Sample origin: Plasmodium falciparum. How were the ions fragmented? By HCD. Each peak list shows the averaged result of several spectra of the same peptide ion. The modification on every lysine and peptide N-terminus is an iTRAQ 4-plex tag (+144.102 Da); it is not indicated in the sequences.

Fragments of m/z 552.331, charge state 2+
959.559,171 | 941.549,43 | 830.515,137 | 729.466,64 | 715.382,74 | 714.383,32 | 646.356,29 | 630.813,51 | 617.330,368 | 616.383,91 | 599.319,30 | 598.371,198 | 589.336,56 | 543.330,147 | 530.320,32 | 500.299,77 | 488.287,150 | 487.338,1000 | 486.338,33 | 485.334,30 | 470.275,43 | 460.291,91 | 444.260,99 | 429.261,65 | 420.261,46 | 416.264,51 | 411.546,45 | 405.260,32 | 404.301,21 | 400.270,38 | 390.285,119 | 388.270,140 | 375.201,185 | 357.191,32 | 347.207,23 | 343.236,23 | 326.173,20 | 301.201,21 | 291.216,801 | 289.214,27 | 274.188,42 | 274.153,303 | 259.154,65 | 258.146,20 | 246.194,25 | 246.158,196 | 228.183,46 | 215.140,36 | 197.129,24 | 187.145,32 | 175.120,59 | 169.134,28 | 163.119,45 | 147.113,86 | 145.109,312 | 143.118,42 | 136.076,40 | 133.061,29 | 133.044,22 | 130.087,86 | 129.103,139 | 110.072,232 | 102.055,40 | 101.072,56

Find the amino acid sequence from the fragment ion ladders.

Neutral precursor mass: 1102.647 Da, from m/z 552.331 at charge 2+.

y series, C-terminal end first, starting from the mass of water plus a proton (19.018):
y1 291.216: +272.198 = K(+144.10)
y2 390.285: +99.069 = V
y3 487.338: +97.053 = P
y4 616.383: +129.045 = E
y5 729.466: +113.083 = L/I
y6 830.515: +101.049 = T
From the final y ion to the whole peptide (MH+): 273.14 = E with the terminal +144.10

b series read N-terminus first; origin at a proton (1.007):
b1 274.153: +273.146 = E with the terminal +144.10
b2 375.201: +101.048 = T
b3 488.287: +113.086 = L/I
b4 617.330: +129.043 = E
b5 714.383: +97.053 = P
From the final b ion to the whole peptide (MH+ minus water): 371.26 = maybe K(+144.10) + V; order not shown

The peptide assignment is ETLEPVK, for which the calculated mass is 1102.648 Da. These steps cannot tell L from I.

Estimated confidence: 99%
Peak identities: y3 = 487.338, y1 = 291.216, b4 = 617.330, intact tag = 145.109, b1 = 274.153, y4-18 = 598.371, a1 = 246.158, b2 = 375.201, b3 = 488.287, parent-18(2+) = 543.330, y6 = 830.515, y2 = 390.285, y4 = 616.383, a3 = 460.291, y5 = 729.466, a4 = 589.336, b3-18 = 470.275, y1-17 = 274.188, immonium E = 102.055, int. TL = 215.140, b2-18 = 357.191, b5 = 714.383, int. TL-28 = 187.145, b4-18 = 599.319, int. PV-28 = 169.134, int. PV = 197.129, a2 = 347.207, int. EPV = 326.173